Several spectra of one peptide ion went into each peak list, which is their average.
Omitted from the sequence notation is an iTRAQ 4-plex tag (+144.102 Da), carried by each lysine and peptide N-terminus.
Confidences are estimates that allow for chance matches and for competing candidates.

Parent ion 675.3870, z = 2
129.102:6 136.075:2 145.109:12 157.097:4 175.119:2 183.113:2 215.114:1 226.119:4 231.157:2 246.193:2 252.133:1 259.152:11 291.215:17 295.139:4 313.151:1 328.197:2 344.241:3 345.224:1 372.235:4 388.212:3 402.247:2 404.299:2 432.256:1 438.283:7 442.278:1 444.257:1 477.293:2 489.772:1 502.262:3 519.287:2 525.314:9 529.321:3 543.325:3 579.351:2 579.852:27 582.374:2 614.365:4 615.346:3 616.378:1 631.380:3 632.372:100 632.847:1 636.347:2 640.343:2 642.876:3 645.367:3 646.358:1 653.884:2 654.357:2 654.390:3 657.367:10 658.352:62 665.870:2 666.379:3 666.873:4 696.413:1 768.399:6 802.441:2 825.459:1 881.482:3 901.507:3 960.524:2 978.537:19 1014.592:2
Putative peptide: NIPINESFK [99%]
Chemical formula: C56[13C]6H100N14[15N]2O17; Share of listed intensity explained: 27%; Cleavages seen: 8 of 8
Fragment matches:
cleaved tag	145.11
a1	231.16
b1	259.15
y1	291.22
a2	344.24
b2	372.24
y2	438.28
y7 2+	489.77
y3	525.31
b4	582.37
y4-H2O	636.35
y4	654.36
parent-H2O 2+	666.38
parent-NH3 2+	666.87
b5	696.41
y5	768.40
b6	825.46
y6	881.48
y7-H2O	960.52
y7	978.54

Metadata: The specimen is from Plasmodium falciparum. The fragmentation method was HCD.